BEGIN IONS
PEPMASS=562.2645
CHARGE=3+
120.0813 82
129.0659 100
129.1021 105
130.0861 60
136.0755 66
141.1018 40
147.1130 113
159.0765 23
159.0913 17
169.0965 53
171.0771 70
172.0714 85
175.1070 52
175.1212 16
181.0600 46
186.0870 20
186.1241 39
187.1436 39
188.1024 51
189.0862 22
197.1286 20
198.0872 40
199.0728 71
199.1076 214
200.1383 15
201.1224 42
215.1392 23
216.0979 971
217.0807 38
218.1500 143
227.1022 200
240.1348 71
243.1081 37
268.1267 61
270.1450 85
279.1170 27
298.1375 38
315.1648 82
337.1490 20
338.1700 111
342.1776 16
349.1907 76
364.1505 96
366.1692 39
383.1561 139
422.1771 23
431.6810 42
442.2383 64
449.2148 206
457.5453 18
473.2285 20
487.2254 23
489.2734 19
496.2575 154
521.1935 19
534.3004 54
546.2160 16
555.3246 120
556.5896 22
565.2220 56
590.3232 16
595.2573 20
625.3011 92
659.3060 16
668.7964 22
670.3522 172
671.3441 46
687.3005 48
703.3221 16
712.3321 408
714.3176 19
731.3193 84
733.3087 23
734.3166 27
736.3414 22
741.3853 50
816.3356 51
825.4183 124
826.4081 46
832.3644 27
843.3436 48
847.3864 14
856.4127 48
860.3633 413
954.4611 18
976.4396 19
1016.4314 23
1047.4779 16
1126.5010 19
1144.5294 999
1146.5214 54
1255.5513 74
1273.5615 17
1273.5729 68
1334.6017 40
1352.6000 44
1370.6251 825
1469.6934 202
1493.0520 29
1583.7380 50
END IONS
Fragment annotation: nothing assigned
Peptide call: no reliable match
Measured neutral mass: 1683.772 Da

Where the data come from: Species sampled: Arabidopsis thaliana. Conditions of this sample: strain: Col-0; material: root; treatment: biotin 150 µM, 1 h; extract: streptavidin pull-down of biotinylated proteins. Digestion enzyme: trypsin. The mass spectrometer used for acquisition was Q Exactive HF. Charge deconvolution was applied to those fragments whose charge was readable.